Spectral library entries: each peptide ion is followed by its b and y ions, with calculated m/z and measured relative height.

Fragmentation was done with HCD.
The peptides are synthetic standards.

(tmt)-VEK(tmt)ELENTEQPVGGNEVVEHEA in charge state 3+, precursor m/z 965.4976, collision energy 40
219.098 2 [y2]
329.239 9 [b1]
356.156 40 [y3]
408.273 4 [b3++]
458.281 11 [b2]
472.794 23 [b4++]
485.199 10 [y4]
529.337 15 [b5++]
584.267 7 [y5]
593.858 32 [b6++]
650.879 40 [b7++]
683.336 3 [y6]
701.403 29 [b8++]
765.924 68 [b9++]
815.539 7 [b3]
829.954 100 [b10++]
878.480 5 [b11++]
928.014 13 [b12++]
944.582 14 [b4]
956.525 4 [b13++]
983.443 1 [y9]
985.036 4 [b14++]
1040.464 5 [y10]
1042.057 4 [b15++]
1057.666 9 [b5]
1106.578 7 [b16++]
1139.533 2 [y11]
1156.113 2 [b17++]
1186.708 13 [b6]
1236.585 7 [y12]
1300.751 10 [b7]
1401.799 4 [b8]
1530.842 9 [b9]
1658.900 8 [b10]

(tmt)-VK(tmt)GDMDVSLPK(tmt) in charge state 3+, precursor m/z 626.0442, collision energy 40
237.168 9 [y2++]
329.239 7 [b1]
343.752 3 [b2++]
376.276 20 [y1]
429.776 51 [b4++]
473.328 99 [y2]
495.296 4 [b5++]
552.810 100 [b6++]
586.413 7 [y3]
602.344 16 [b7++]
645.860 24 [b8++]
673.445 12 [y4]
686.497 1 [b2]
702.402 6 [b9++]
772.513 8 [y5]
774.447 3 [y10++]
858.545 4 [b4]
887.540 2 [y6]
1018.580 2 [y7]
1104.612 6 [b6]
1203.681 1 [b7]
1290.713 2 [b8]

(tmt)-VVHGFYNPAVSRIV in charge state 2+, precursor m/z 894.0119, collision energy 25
329.239 71 [b1]
428.307 100 [b2]
474.303 18 [y4]
565.366 63 [b3]
607.830 19 [b9++]
622.387 12 [b4]
680.362 10 [y12++]
741.462 30 [y7]
778.930 45 [b12++]
835.472 52 [b13++]
855.505 22 [y8]
1018.568 24 [y9]
1165.636 12 [y10]
1222.658 55 [y11]
1313.720 13 [b10]
1359.717 56 [y12]
1458.785 39 [y13]

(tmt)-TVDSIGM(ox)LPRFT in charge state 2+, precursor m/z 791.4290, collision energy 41
120.066 1 [y1]
267.134 7 [y2]
331.218 60 [b1]
423.235 3 [y3]
430.286 24 [b2]
519.276 9 [y9++]
520.288 37 [y4]
545.313 100 [b3]
632.345 48 [b4]
633.372 22 [y5]
745.429 18 [b5]
802.451 48 [b6]
837.429 1 [y7]
949.486 6 [b7]
950.513 3 [y8]
1037.545 2 [y9]
1062.570 1 [b8]
1315.724 1 [b10]

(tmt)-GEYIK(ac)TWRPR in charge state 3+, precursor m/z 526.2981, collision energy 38
175.119 64 [y1]
214.640 6 [y3++]
272.172 93 [y2]
287.192 8 [b1]
307.680 19 [y4++]
358.204 14 [y5++]
416.234 89 [b2]
428.273 7 [y3]
431.747 5 [b5++]
443.256 13 [y6++]
482.271 7 [b6++]
499.798 7 [y7++]
579.298 100 [b3]
581.330 20 [y8++]
614.352 9 [y4]
645.851 5 [y9++]
653.361 11 [b8++]
692.382 37 [b4]
701.888 15 [b9++]
715.400 12 [y5]
862.487 11 [b5]
885.505 7 [y6]
963.535 5 [b6]
998.589 2 [y7]

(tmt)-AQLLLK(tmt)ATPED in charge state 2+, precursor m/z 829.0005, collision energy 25
301.207 8 [b1]
360.140 15 [y3]
429.266 7 [b2]
461.188 5 [y4]
542.350 7 [b3]
563.392 20 [b6++]
598.910 18 [b7++]
649.434 100 [b8++]
655.434 9 [b4]
762.482 23 [b10++]
768.518 7 [b5]
889.483 5 [y6]
1002.567 4 [y7]
1115.651 3 [y8]
1196.813 2 [b7]
1228.735 1 [y9]
1297.861 3 [b8]

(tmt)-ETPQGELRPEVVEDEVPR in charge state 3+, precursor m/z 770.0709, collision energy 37
175.119 52 [y1]
272.172 48 [y2]
359.213 52 [b1]
371.240 57 [y3]
460.260 48 [b2]
500.283 100 [y4]
570.814 33 [b8++]
615.310 19 [y5]
683.862 19 [b10++]
685.372 14 [b4]
719.388 67 [y12++]
742.393 10 [b5]
744.352 10 [y6]
782.930 10 [b12++]
843.421 24 [y7]
847.452 14 [b13++]
871.436 38 [b6]
904.965 76 [b14++]
924.976 19 [y16++]
942.489 14 [y8]
969.486 33 [b15++]
975.500 10 [y17++]
984.520 5 [b7]
1019.021 10 [b16++]
1067.547 10 [b17++]
1168.584 38 [y10]

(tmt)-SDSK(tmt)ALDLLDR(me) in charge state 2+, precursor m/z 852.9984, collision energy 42
189.135 100 [y1]
304.162 5 [y2]
317.202 8 [b1]
417.246 3 [y3]
432.229 28 [b2]
474.282 5 [b5++]
519.261 6 [b3]
530.330 60 [y4]
530.824 3 [b6++]
588.337 37 [b7++]
637.388 7 [y9++]
644.879 4 [b8++]
701.421 4 [b9++]
758.441 1 [y6]
758.935 3 [b10++]
829.478 4 [y7]
876.519 7 [b4]
947.556 6 [b5]
1060.640 2 [b6]
1175.667 13 [b7]
1273.768 3 [y9]
1516.862 3 [b10]

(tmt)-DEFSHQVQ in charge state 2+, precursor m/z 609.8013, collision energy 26
147.076 7 [y1]
246.145 9 [y2]
374.203 3 [y3]
423.203 11 [b5++]
474.240 2 [b2]
487.232 100 [b6++]
536.767 60 [b7++]
621.308 3 [b3]
708.340 12 [b4]
845.399 26 [b5]
973.458 10 [b6]

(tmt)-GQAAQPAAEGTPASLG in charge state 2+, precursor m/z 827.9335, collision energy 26
189.123 1 [y2]
276.155 5 [y3]
415.250 2 [b2]
444.245 91 [y5]
486.287 4 [b3]
545.293 3 [y6]
557.324 15 [b4]
602.314 2 [y7]
685.383 100 [b5]
731.357 3 [y8]
802.394 2 [y9]
853.473 21 [b7]
924.510 28 [b8]
970.484 15 [y11]
1053.553 27 [b9]
1098.543 1 [y12]
1110.574 10 [b10]
1211.622 99 [b11]

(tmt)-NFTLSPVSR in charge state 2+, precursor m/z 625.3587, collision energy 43
175.119 100 [y1]
262.151 16 [y2]
344.213 70 [b1]
361.219 3 [y3]
458.272 30 [y4]
491.282 40 [b2]
545.304 20 [y5]
592.329 65 [b3]
658.388 14 [y6]
705.413 40 [b4]
759.436 15 [y7]
792.445 45 [b5]
889.498 3 [b6]
906.504 10 [y8]